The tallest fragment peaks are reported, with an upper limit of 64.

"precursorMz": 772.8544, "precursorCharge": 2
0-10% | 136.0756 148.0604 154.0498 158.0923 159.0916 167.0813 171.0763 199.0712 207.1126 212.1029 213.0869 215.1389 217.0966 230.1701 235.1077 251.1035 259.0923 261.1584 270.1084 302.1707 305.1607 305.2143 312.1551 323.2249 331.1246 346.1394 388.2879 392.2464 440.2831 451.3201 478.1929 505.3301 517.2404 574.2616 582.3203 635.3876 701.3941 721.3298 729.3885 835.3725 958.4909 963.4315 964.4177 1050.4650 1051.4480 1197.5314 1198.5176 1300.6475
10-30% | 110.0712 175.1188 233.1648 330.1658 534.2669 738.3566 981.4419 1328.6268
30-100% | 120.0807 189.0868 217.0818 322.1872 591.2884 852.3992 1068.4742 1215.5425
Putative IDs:
* SEIFSENFGPDFR (99%)
Modified residues: none
Molecular formula: C70H97N17O23
Calculated monoisotopic mass: 1543.6943 Da
Cleavages seen: 10 of 12
Neutral mass: 1543.694 Da
Residues whose order the peaks leave open: S1-E2, P10-D11
Fragment assignments: 120.0807 (Imm-F) | 158.0923 (y1-NH3) | 175.1188 (y1) | 189.0868 (a2) | 199.0712 (b2-H2O) | 207.1126 (int. FS-CO) | 213.0869 (int. PD) | 217.0818 (b2) | 217.0966 (int. FS-H2O) | 233.1648 (int. IF-CO) | 235.1077 (int. FS) | 261.1584 (int. IF) | 270.1084 (int. GPD) | 302.1707 (a3) | 305.1607 (y2-NH3) | 312.1551 (b3-H2O) | 322.1872 (y2) | 330.1658 (b3) | 331.1246 (int. SEN) | 478.1929 (int. FSEN) | 517.2404 (y4-NH3) | 534.2669 (y4) | 574.2616 (y5-NH3) | 591.2884 (y5) | 721.3298 (y6-NH3) | 738.3566 (y6) | 835.3725 (y7-NH3) | 852.3992 (y7) | 963.4315 (y8-H2O) | 964.4177 (y8-NH3) | 981.4419 (y8) | 1050.4650 (y9-H2O) | 1051.4480 (y9-NH3) | 1068.4742 (y9) | 1197.5314 (y10-H2O) | 1198.5176 (y10-NH3) | 1215.5425 (y10) | 1328.6268 (y11)

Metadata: Biological source: Rattus norvegicus. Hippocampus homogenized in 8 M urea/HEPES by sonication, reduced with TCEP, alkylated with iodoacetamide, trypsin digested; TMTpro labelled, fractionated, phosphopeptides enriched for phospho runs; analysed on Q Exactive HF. Conditions of this sample: material: hippocampus; time: young adult (8 weeks old at start); tmt mix: ethanol gavage and water gavage rats; fraction: 8. The protease here was trypsin. The spectra were recorded on Q Exactive HF.